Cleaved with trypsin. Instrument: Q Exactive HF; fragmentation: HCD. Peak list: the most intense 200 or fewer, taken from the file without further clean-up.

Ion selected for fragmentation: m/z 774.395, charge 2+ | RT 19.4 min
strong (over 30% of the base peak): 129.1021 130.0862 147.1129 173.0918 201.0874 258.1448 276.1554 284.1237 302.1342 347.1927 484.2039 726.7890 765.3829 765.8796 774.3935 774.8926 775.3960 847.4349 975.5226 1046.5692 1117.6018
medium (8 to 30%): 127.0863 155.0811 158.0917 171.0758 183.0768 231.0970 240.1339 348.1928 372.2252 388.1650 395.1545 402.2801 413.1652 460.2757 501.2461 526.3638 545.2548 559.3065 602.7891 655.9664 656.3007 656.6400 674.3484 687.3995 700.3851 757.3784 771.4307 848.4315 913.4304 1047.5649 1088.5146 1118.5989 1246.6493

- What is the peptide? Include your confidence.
  EATEAAKC[Carbamidomethyl]NLLAEK
Conf.: fairly high
Other contenders: none close

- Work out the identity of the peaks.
  y1-H2O	129.1021
y1-NH3	130.0862
y1	147.1129
a2	173.0918
b2-H2O	183.0768
b2	201.0874
internal TE	231.0970
y2-H2O	258.1448
y2	276.1554
b3-H2O	284.1237
b3	302.1342
y3	347.1927
y3 M+1	348.1928
internal C[Carbamidomethyl]NL	388.1650
b4-H2O	413.1652
y4	460.2757
b5-H2O	484.2039
internal C[Carbamidomethyl]NLL	501.2461
y10++	559.3065
y12++	674.3484
y6	687.3995
prec-H2O++	765.3829
prec-H2O++ M+1	765.8796
prec++	774.3935
prec++ M+1	774.8926
prec++ M+2	775.3960
y7	847.4349
y7 M+1	848.4315
y8	975.5226
y9	1046.5692
y9 M+1	1047.5649
b10	1088.5146
y10	1117.6018
y10 M+1	1118.5989
y11	1246.6493

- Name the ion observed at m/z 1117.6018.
  m/z 1117.6018 is labelled y10, which refers to the last 10 residues (AAKCNLLAEK), charge 1+.

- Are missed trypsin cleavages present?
  The peptide has 1, after K7.

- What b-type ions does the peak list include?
  b2, b3 and b10.

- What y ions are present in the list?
  y1, y2, y3, y4, y6, y7, y8, y9, y10, y11 and y12.